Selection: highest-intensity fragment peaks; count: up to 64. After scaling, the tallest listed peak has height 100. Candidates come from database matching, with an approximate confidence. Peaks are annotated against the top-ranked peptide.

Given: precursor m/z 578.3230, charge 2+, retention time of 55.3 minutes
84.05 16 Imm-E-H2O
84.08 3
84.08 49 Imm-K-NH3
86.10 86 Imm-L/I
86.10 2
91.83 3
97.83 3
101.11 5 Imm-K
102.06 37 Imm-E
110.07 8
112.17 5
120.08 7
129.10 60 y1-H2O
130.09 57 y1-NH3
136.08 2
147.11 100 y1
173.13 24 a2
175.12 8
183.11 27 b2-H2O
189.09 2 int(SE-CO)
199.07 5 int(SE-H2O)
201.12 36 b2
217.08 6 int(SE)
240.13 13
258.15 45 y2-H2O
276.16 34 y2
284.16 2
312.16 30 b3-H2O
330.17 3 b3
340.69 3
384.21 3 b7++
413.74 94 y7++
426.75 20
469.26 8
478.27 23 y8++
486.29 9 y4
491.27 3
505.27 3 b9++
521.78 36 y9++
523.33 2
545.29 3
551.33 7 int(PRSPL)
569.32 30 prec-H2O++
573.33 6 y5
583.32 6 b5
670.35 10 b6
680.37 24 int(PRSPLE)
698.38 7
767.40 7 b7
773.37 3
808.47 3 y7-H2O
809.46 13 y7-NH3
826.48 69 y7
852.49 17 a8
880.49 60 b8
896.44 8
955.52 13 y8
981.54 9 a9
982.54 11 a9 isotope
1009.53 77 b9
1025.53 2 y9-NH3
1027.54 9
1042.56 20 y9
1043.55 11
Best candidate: LSEPRSPLEK
Confidence: 0.99
PTMs: none
Theoretical neutral mass: 1154.6295 Da
Bonds covered: 8 of 9
Residues the ladder does not order: P4-R5

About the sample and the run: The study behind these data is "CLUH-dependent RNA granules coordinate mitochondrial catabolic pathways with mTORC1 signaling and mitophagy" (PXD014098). Sample source (organism): Mus musculus. The sample: material: primary hepatocytes; genotype: liver-specific Cluh knockout. Cleavage enzyme: trypsin. The instrument was Q Exactive, and the fragmentation method was HCD.